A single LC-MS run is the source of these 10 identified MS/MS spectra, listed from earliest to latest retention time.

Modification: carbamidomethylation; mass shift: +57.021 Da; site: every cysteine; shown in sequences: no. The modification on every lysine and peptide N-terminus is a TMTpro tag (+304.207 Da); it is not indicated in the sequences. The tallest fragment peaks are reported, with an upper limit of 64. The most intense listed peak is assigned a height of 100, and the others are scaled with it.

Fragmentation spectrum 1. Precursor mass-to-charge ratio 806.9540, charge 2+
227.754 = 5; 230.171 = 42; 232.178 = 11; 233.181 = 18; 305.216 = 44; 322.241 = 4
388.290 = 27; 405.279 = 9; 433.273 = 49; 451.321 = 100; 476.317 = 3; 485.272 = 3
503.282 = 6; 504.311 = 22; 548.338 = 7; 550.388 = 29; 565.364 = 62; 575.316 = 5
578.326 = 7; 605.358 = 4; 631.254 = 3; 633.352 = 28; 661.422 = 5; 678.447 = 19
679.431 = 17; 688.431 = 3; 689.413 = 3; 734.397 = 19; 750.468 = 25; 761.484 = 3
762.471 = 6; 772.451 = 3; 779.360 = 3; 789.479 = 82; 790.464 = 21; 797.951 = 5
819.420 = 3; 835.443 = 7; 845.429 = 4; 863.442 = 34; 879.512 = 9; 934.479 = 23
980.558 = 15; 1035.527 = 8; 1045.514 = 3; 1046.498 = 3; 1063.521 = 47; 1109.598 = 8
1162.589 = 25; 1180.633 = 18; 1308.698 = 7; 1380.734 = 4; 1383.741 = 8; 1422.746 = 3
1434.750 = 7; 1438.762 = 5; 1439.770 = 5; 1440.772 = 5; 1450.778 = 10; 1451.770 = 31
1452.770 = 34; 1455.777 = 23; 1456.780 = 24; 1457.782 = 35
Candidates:
1. QAETEAEVK (prob. 0.99)
Share of listed intensity explained: 51%
Assignments: 305.216: cleaved tag; 405.279: a1; 433.273: b1; 451.321: y1; 476.317: a2; 504.311: b2; 550.388: y2; 605.358: a3; 633.352: b3; 661.422: y3-H2O; 679.431: y3; 734.397: b4; 750.468: y4; 797.951: prec-H2O²⁺; 835.443: a5; 845.429: b5-H2O; 863.442: b5; 879.512: y5; 934.479: b6; 980.558: y6; 1035.527: a7; 1045.514: b7-H2O; 1046.498: b7-NH3; 1063.521: b7; 1109.598: y7; 1162.589: b8; 1180.633: y8

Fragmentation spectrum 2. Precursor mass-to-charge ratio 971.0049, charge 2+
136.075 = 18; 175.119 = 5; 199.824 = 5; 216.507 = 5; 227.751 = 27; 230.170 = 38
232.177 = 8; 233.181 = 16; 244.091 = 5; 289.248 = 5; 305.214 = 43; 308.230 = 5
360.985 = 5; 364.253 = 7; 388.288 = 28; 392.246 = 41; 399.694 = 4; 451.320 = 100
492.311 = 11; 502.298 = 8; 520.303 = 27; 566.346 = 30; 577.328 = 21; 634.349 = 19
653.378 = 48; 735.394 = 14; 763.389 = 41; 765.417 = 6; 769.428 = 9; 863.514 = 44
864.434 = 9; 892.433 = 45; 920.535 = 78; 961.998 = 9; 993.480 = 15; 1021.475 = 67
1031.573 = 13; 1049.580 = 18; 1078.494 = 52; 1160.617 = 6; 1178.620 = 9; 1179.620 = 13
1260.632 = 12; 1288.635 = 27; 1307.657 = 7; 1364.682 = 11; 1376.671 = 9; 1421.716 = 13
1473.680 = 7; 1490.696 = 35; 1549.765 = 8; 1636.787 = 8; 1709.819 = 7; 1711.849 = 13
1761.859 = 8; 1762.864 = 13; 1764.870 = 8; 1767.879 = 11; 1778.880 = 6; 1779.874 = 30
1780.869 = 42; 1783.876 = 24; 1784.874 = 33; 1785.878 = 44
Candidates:
1. SQGGEEEGPLSDK (prob. 0.99)
Share of listed intensity explained: 67%
Assignments: 244.091: internal GGE; 305.214: cleaved tag; 364.253: a1; 392.246: b1; 451.320: y1; 492.311: a2; 502.298: b2-H2O; 520.303: b2; 566.346: y2; 577.328: b3; 634.349: b4; 653.378: y3; 735.394: a5; 763.389: b5; 863.514: y5; 864.434: a6; 892.433: b6; 920.535: y6; 961.998: prec-H2O²⁺; 993.480: a7; 1021.475: b7; 1031.573: y7-H2O; 1049.580: y7; 1078.494: b8; 1160.617: y8-H2O; 1178.620: y8; 1179.620: y8+i; 1260.632: a10; 1288.635: b10; 1307.657: y9; 1364.682: y10; 1421.716: y11; 1490.696: b12; 1549.765: y12

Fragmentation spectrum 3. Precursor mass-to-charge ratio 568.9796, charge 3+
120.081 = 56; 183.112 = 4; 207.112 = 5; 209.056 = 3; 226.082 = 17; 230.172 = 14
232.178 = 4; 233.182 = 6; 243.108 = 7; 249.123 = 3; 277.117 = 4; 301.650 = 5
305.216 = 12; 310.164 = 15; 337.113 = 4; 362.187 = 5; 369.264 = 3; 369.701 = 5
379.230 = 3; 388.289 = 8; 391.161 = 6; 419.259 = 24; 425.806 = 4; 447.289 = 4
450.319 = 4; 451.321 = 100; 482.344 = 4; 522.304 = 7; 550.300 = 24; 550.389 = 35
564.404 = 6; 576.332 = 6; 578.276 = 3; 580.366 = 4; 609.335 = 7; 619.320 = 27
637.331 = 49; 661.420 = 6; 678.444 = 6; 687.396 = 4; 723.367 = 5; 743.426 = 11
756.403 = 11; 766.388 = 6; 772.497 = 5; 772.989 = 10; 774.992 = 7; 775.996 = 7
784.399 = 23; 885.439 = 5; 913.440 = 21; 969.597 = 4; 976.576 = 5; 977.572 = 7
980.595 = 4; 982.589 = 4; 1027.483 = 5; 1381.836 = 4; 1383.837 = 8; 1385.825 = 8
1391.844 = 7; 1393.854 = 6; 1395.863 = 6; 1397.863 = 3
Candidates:
1. NMSFENQVK (prob. 0.99)
Share of listed intensity explained: 63%
Assignments: 120.081: immonium F; 243.108: internal NQ; 249.123: internal FE-CO; 277.117: internal FE; 305.216: cleaved tag; 391.161: internal FEN; 419.259: b1; 451.321: y1; 522.304: a2; 550.300: b2; 550.389: y2; 609.335: a3; 619.320: b3-H2O; 637.331: b3; 661.420: y3-NH3; 678.444: y3; 756.403: a4; 766.388: b4-H2O; 784.399: b4; 913.440: b5; 1027.483: b6

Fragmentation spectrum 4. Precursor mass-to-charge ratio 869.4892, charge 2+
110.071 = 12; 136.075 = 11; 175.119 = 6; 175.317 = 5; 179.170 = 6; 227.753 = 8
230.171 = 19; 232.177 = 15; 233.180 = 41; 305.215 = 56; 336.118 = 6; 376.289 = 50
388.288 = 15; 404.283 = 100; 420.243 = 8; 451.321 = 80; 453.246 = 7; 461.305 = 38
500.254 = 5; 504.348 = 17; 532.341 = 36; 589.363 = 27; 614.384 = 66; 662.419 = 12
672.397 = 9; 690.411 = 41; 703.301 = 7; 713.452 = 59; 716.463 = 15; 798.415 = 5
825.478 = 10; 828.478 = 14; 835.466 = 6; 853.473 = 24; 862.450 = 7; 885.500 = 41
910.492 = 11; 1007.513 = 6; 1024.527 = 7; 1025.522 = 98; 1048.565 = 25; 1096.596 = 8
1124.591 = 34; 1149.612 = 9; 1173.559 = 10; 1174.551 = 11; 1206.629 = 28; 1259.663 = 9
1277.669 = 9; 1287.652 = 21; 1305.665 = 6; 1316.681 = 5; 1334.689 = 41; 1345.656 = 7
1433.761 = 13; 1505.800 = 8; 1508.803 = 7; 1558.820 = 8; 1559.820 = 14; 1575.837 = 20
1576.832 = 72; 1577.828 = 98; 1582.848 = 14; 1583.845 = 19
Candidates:
1. VGAGTYGDVYK (prob. 0.99)
Share of listed intensity explained: 67%
Assignments: 136.075: immonium Y; 305.215: cleaved tag; 336.118: internal YGD; 376.289: a1; 404.283: b1; 451.321: y1; 461.305: b2; 504.348: a3; 532.341: b3; 589.363: b4; 614.384: y2; 662.419: a5; 672.397: b5-H2O; 690.411: b5; 713.452: y3; 825.478: a6; 828.478: y4; 835.466: b6-H2O; 853.473: b6; 885.500: y5; 910.492: b7; 1007.513: b8-H2O; 1025.522: b8; 1048.565: y6; 1096.596: a9; 1124.591: b9; 1149.612: y7; 1206.629: y8; 1259.663: y9-H2O; 1277.669: y9; 1287.652: b10; 1316.681: y10-H2O; 1334.689: y10

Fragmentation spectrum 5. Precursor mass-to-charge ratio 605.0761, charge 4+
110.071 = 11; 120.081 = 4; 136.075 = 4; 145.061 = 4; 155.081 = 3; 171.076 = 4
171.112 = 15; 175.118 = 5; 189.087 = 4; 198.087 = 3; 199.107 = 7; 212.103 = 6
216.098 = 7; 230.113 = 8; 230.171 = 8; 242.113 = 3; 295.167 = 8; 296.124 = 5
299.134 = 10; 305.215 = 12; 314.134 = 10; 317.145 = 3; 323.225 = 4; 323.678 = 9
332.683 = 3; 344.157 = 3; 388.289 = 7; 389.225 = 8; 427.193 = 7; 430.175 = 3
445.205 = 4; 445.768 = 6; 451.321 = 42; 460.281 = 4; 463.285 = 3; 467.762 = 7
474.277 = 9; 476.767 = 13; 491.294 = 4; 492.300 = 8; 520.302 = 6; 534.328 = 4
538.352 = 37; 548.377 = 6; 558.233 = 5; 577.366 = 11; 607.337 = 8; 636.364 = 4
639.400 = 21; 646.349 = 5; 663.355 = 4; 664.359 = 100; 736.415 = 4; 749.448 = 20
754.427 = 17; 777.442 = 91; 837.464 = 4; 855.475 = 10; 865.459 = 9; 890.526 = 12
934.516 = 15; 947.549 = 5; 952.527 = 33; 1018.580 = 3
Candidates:
1. GTGSGLIGASGATMPTDTSK (prob. 0.99)
Share of listed intensity explained: 76%
Assignments: 145.061: internal GS; 171.076: internal TS-H2O; 171.112: internal GL; 189.087: internal TS; 198.087: internal GAS-H2O; 199.107: internal PT; 212.103: internal GAT-H2O; 216.098: internal GAS; 230.113: internal GAT; 296.124: internal PTD-H2O; 305.215: cleaved tag; 314.134: internal PTD; 317.145: internal SGAT; 451.321: y1; 463.285: b2; 467.762: y6-H2O²⁺; 476.767: y6²⁺; 520.302: b3; 538.352: y2; 607.337: b4; 636.364: a5; 639.400: y3; 646.349: b5-H2O; 664.359: b5; 736.415: y4-H2O; 749.448: a6; 754.427: y4; 777.442: b6; 837.464: y5-H2O; 855.475: y5; 890.526: b7; 934.516: y6-H2O; 947.549: b8; 952.527: y6; 1018.580: b9

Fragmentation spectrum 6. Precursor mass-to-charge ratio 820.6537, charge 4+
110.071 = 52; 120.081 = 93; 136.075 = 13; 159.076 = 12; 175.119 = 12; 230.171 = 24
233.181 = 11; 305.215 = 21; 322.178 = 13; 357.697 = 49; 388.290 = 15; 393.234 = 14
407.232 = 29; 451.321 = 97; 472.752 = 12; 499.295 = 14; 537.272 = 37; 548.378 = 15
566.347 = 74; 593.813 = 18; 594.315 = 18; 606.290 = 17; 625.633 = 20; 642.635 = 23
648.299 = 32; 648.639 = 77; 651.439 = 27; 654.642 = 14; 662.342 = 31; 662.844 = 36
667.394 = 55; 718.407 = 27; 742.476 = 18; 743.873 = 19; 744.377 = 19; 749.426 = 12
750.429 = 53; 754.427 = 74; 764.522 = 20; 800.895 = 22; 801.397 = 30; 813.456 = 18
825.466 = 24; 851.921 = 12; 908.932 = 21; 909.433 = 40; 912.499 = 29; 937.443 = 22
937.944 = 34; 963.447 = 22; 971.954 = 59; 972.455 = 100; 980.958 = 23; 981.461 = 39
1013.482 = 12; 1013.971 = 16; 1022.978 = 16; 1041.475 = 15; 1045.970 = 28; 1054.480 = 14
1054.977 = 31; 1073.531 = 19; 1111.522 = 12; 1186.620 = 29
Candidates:
1. GHSGAVMELHYNTDGSM[Oxidation]LFSASTDK (prob. 0.99)
Share of listed intensity explained: 73%
Assignments: 110.071: immonium H; 120.081: immonium F; 136.075: immonium Y; 159.076: internal SA; 305.215: cleaved tag; 322.178: b4²⁺; 357.697: b5²⁺; 407.232: b6²⁺; 451.321: y1; 472.752: b7²⁺; 499.295: b2; 537.272: b8²⁺; 566.347: y2; 593.813: b9²⁺; 594.315: b9²⁺+i; 606.290: b14³⁺; 662.342: b10²⁺; 662.844: b10²⁺+i; 667.394: y3; 743.873: b11²⁺; 744.377: b11²⁺+i; 754.427: y4; 800.895: b12²⁺; 801.397: b12²⁺+i; 813.456: b6; 825.466: y5; 908.932: b14²⁺; 909.433: b14²⁺+i; 912.499: y6; 937.443: b15²⁺; 937.944: b15²⁺+i; 971.954: b16-H2O²⁺; 972.455: b16-NH3²⁺; 980.958: b16²⁺; 981.461: b16²⁺+i; 1045.970: b17-NH3²⁺; 1054.480: b17²⁺; 1054.977: b17²⁺+i; 1073.531: b8; 1186.620: b9

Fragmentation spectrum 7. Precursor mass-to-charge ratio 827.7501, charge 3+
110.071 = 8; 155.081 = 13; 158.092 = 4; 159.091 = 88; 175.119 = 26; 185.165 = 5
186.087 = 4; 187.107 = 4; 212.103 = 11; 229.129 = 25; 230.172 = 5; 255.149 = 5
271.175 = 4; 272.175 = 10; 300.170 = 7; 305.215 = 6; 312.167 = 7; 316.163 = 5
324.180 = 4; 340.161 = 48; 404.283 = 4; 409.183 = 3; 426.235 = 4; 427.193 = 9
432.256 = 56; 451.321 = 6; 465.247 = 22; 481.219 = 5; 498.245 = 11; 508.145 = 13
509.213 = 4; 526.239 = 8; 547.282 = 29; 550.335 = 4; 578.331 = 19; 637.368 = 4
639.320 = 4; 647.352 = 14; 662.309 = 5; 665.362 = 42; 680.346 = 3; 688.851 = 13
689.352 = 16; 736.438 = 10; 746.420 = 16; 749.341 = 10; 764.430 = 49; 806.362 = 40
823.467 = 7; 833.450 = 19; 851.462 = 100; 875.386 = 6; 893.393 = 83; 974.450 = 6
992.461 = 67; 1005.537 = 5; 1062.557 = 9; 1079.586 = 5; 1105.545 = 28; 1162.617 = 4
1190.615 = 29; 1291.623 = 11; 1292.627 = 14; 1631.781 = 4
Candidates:
1. CLSVSPGGQWLVSGSDDGSLR (prob. 0.99)
Share of listed intensity explained: 85%
Assignments: 155.081: internal PG; 158.092: y1-NH3; 159.091: immonium W; 175.119: y1; 186.087: internal GQ; 187.107: internal SV; 212.103: internal PGG; 271.175: y2-NH3; 272.175: internal WL-CO; 300.170: internal WL; 305.215: cleaved tag; 340.161: internal PGGQ; 432.256: y4; 465.247: b1; 526.239: internal PGGQW; 547.282: y5; 550.335: a2; 578.331: b2; 637.368: a3; 639.320: internal PGGQWL; 647.352: b3-H2O; 662.309: y6; 665.362: b3; 736.438: a4; 746.420: b4-H2O; 749.341: y7; 764.430: b4; 806.362: y8; 823.467: a5; 833.450: b5-H2O; 851.462: b5; 875.386: y9-H2O; 893.393: y9; 974.450: y10-H2O; 992.461: y10; 1005.537: b7; 1062.557: b8; 1105.545: y11; 1162.617: a9; 1190.615: b9; 1291.623: y12; 1292.627: y12+i

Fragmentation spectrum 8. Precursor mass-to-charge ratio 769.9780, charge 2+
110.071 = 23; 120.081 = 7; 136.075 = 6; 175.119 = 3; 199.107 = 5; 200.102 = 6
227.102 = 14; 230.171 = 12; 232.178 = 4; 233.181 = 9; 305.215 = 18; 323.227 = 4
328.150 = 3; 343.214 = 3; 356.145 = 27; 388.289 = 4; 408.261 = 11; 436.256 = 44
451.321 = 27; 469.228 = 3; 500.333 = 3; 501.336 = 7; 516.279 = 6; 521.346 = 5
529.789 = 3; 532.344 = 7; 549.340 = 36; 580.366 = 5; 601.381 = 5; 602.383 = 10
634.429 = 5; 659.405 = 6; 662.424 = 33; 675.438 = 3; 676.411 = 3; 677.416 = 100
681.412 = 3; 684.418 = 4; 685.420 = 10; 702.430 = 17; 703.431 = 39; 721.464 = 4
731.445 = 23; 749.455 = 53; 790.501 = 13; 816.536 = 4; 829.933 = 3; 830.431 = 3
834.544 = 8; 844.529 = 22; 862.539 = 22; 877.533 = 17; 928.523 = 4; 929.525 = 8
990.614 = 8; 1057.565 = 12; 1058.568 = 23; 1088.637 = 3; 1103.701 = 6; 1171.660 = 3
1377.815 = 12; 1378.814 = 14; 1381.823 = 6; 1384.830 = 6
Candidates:
1. MLLSLPEK (prob. 0.99)
Share of listed intensity explained: 59%
Assignments: 199.107: internal PE-CO; 227.102: internal PE; 305.215: cleaved tag; 408.261: a1; 436.256: b1; 451.321: y1; 521.346: a2; 549.340: b2; 580.366: y2; 634.429: a3; 659.405: y3-H2O; 662.424: b3; 677.416: y3; 721.464: a4; 731.445: b4-H2O; 749.455: b4; 790.501: y4; 834.544: a5; 844.529: b5-H2O; 862.539: b5; 877.533: y5; 990.614: y6; 1088.637: b7; 1103.701: y7

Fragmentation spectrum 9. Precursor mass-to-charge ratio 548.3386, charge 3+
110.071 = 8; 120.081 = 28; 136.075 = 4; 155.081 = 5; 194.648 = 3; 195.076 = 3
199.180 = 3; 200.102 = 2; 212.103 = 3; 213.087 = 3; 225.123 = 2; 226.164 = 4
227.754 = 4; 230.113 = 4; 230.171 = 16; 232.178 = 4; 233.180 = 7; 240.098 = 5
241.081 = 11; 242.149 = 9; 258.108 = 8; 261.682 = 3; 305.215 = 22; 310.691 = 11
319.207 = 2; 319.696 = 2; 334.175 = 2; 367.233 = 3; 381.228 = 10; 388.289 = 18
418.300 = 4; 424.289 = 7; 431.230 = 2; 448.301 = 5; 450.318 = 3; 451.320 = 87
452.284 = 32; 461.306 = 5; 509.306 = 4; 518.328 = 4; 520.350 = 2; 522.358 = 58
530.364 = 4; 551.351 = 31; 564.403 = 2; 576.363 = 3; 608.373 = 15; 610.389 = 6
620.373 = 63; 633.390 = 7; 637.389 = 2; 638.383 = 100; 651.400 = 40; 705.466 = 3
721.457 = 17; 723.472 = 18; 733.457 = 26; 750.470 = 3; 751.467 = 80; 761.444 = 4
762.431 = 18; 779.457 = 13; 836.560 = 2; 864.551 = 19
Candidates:
1. FVSLLQEAK (prob. 0.99)
Share of listed intensity explained: 78%
Assignments: 120.081: immonium F; 226.164: y1²⁺; 230.113: internal QE-CO; 240.098: internal QE-H2O; 242.149: internal LQ; 258.108: internal QE; 261.682: y2²⁺; 305.215: cleaved tag; 381.228: y4-H2O²⁺; 424.289: a1; 451.320: y1; 452.284: b1; 522.358: y2; 551.351: b2; 610.389: a3; 620.373: b3-H2O; 633.390: y3-H2O; 638.383: b3; 651.400: y3; 723.472: a4; 733.457: b4-H2O; 751.467: b4; 761.444: y4-H2O; 762.431: y4-NH3; 779.457: y4; 836.560: a5; 864.551: b5

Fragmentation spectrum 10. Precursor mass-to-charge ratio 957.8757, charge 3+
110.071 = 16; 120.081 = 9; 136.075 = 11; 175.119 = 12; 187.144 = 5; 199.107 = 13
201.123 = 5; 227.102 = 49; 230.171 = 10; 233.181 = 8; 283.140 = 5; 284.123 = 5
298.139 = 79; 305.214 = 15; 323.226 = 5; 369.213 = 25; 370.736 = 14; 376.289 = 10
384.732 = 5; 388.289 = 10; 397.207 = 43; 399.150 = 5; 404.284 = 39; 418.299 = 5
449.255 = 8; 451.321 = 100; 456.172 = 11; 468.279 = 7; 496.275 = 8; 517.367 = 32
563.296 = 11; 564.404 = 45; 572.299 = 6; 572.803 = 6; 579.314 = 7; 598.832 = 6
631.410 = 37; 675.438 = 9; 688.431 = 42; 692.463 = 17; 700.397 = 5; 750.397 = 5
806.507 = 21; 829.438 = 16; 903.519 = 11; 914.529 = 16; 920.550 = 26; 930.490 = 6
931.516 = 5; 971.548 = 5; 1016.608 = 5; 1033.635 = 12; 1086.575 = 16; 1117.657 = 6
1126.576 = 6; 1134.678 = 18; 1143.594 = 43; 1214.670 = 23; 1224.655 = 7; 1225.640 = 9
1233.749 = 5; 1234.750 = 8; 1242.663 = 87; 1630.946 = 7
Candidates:
1. VLNGPEGDGVPEAVVTLNNQIK (prob. 0.99)
Share of listed intensity explained: 79%
Assignments: 199.107: internal PE-CO; 201.123: internal VT; 227.102: internal PE; 284.123: internal GPE; 298.139: internal PEA; 305.214: cleaved tag; 376.289: a1; 397.207: internal VPEA; 399.150: internal PEGD; 404.284: b1; 451.321: y1; 456.172: internal PEGDG; 496.275: internal PEAVV; 517.367: b2; 564.404: y2; 631.410: b3; 675.438: y3-NH3; 688.431: b4; 692.463: y3; 806.507: y4; 903.519: y5-NH3; 914.529: b6; 920.550: y5; 971.548: b7; 1016.608: y6-NH3; 1033.635: y6; 1086.575: b8; 1117.657: y7-NH3; 1126.576: b9-NH3; 1134.678: y7; 1143.594: b9; 1214.670: a10; 1224.655: b10-H2O; 1225.640: b10-NH3; 1233.749: y8; 1234.750: y8+i; 1242.663: b10

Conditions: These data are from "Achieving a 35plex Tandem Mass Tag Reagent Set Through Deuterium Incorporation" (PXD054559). Species of origin: Homo sapiens. Protein cleavage by trypsin. The spectra were recorded with HCD fragmentation.